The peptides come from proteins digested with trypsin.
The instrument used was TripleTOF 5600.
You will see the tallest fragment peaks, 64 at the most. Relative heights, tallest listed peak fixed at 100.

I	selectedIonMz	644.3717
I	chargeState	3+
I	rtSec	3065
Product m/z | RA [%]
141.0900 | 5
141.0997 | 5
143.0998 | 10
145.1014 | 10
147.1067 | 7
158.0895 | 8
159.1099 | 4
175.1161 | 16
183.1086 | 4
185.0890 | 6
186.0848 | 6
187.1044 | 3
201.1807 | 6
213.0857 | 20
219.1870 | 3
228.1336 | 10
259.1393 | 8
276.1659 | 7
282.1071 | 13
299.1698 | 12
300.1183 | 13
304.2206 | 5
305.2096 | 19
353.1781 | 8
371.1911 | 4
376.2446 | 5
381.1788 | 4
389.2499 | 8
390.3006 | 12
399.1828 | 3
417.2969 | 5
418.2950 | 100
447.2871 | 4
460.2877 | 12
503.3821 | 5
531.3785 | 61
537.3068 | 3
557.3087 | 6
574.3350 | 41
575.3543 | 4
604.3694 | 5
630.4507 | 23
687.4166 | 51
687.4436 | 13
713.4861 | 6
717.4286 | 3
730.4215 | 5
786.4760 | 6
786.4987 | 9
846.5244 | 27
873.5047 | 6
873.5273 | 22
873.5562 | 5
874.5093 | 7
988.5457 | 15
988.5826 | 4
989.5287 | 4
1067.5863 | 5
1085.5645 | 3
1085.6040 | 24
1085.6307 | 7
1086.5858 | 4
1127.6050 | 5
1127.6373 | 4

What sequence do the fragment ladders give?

The precursor sits at m/z 644.3717 with charge 3+, so the neutral mass is 1930.093 Da.

y series from the C-terminal end, starting value H2O + H+ (19.018):
y1 175.1161: +156.0983 = R
y2 276.1659: +101.0498 = T
y3 389.2499: +113.0840 = L/I
y4 460.2877: +71.0378 = A
y5 574.3350: +114.0473 = N
y6 687.4166: +113.0816 = L/I
y7 786.4760: +99.0594 = V
y8 873.5047: +87.0287 = S
y9 988.5457: +115.0410 = D
y10 1085.6040: +97.0583 = P
What remains between the final y ion and the whole peptide (MH+)? 845.50 = an unread stretch

b ladder (N-terminus first), start = proton (1.007):
b1 418.2950: +417.2877 = L/I with the terminal +304.21
b2 531.3785: +113.0835 = L/I
b3 630.4507: +99.0722 = V
b5 846.5244: +216.0737 = a gap that may be D + T, or E + S (this step gives no order)

Putting the steps together: [iTRAQ8plex]-LLV[216.0737]PDSVLNALTR. This is not a full sequence. L stands for leucine or isoleucine, which have the same mass.

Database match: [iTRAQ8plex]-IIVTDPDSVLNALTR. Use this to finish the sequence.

The gap of 216.0737 is TD, calculated 216.075.
The whole peptide comes to 1930.104 Da, against 1930.093 measured.

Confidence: firm
Labelled peaks: 175.1161 [y1+] | 276.1659 [y2+] | 389.2499 [y3+] | 460.2877 [y4+] | 574.3350 [y5+] | 687.4166 [y6+] | 786.4760 [y7+] | 873.5047 [y8+] | 988.5457 [y9+] | 1085.6040 [y10+] | 418.2950 [b1+] | 531.3785 [b2+] | 630.4507 [b3+] | 846.5244 [b5+] | 158.0895 [y1-NH3+] | 259.1393 [y2-NH3+] | 557.3087 [y5-NH3+] | 1067.5863 [y10-H2O+] | 713.4861 [b4-H2O+] | 1127.6373 [b8-H2O+] | 390.3006 [a1+] | 503.3821 [a2+] | 213.0857 [int(DP)] | 228.1336 [int(LN)] | 282.1071 [int(PDS-H2O)] | 299.1698 [int(LNA)] | 300.1183 [int(PDS)] | 305.2096 [intact tag]